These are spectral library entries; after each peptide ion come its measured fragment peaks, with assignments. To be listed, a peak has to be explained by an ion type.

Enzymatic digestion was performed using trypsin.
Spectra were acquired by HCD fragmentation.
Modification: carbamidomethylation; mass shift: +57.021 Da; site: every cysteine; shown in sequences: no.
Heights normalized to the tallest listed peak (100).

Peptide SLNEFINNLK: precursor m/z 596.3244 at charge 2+
129.10	26	y1-H2O
130.09	12	y1-NH3
147.11	23	y1
173.13	100	a2
201.12	27	b2
260.20	9	y2
342.18	8	internal-INN
374.24	9	y3
471.26	6	y4-NH3
488.28	24	y4
601.37	18	y5
877.48	10	y7
974.50	10	y8-NH3
991.52	30	y8
Probability correct: 0.99

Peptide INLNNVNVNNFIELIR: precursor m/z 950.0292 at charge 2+
175.12	33	y1
200.14	16	a2
211.11	12	b2-NH3
228.13	68	b2
229.09	10	internal-NN
288.20	11	y2
328.16	12	internal-NNV
341.22	12	b3
342.18	13	internal-NLN
401.29	12	y3
441.24	6	internal-LNNV
530.33	15	y4
552.28	13	b5-NH3
643.41	10	y5
651.35	10	b6-NH3
904.52	14	y7
1018.57	57	y8
1117.64	25	y9
1231.68	100	y10
1330.75	29	y11
1444.79	23	y12
1558.85	20	y13
1559.84	26	y13 M+1
Probability correct: 0.99

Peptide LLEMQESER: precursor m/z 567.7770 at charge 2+
175.12	21	y1
199.18	83	a2
200.18	6	a2 M+1
227.18	27	b2
356.22	10	b3
391.20	12	y3
520.24	15	y4
648.30	21	y5
779.33	49	y6
890.37	11	y7-H2O
908.38	100	y7
1021.46	16	y8
Probability correct: 0.99

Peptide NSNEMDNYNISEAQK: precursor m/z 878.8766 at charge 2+
174.09	13	a2
185.05	18	b2-NH3
202.08	73	b2
258.14	23	y2-NH3
298.12	14	b3-H2O
299.10	21	b3-NH3
316.13	15	b3
346.21	37	y3
428.14	20	b4-NH3
445.17	35	b4
475.25	22	y4
562.28	100	y5
675.37	28	y6
789.42	66	y7
952.47	29	y8
1066.51	20	y9
1181.55	50	y10
1312.58	42	y11
1313.59	46	y11 M+1
1441.65	14	y12
Probability correct: 0.99